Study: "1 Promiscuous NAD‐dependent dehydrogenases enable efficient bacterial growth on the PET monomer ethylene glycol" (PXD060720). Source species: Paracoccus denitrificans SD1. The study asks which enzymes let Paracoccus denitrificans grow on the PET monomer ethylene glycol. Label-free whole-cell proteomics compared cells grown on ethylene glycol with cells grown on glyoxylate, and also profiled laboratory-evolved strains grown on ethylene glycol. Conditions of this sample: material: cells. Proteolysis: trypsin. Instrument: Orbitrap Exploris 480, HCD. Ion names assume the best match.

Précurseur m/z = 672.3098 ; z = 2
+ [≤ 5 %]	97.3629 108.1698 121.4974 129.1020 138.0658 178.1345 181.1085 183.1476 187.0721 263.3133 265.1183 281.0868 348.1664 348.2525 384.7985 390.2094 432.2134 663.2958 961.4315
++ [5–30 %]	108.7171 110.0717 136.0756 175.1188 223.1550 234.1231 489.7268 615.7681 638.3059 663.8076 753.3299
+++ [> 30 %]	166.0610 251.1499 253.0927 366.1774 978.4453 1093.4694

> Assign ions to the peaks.
y1 at 175.1188; y5 at 638.3059; y6 at 753.3299; y8 at 978.4453; y8++ at 489.7268; y9 at 1093.4694; y10++ at 615.7681; b2 at 251.1499; b3 at 366.1774; b3-H2O at 348.1664; a2 at 223.1550; HD internal at 253.0927; immonium H at 110.0717

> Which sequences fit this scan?
IHDPQDFQGMR - near certain, 99%